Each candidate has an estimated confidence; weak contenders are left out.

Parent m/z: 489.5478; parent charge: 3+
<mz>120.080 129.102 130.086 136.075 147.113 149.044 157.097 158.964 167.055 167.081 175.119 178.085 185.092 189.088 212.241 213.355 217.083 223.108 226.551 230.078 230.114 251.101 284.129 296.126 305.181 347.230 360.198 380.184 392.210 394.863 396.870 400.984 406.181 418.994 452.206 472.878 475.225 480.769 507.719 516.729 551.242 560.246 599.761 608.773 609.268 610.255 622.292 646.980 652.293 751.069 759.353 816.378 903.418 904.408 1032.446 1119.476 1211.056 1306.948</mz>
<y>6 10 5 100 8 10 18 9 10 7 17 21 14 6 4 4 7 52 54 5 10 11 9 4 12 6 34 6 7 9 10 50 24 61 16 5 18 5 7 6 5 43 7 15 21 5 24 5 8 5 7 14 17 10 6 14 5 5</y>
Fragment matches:
175.119 → y1
360.198 → y3
475.225 → y4
622.292 → y5
759.353 → y6
380.184 → y6++
816.378 → y7
903.418 → y8
452.206 → y8++
1032.446 → y9
516.729 → y9++
1119.476 → y10
560.246 → y10++
608.773 → y11++
406.181 → y11+++
652.293 → y12++
251.101 → b2
507.719 → y9-H2O++
551.242 → y10-H2O++
599.761 → y11-H2O++
223.108 → a2
157.097 → SP-CO internal
167.081 → SP-H2O internal
185.092 → SP internal
189.088 → SE-CO internal
217.083 → SE internal
120.080 → imm. F
136.075 → imm. Y
Peptide call: YSPSESGHFDGQR
Probability: 0.99
Also possible: none
Modifications: none
Chemical formula: C62H87N19O23
Calculated mass: 1465.6222 Da
Intensity explained: 57%
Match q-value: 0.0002
Neutral mass: 1465.622 Da
Order taken from the database: G11-Q12

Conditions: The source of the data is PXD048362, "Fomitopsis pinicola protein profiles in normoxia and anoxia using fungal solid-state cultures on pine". The sample was obtained from Fomitopsis pinicola. The digestion used trypsin. Source instrument: Orbitrap Exploris 480.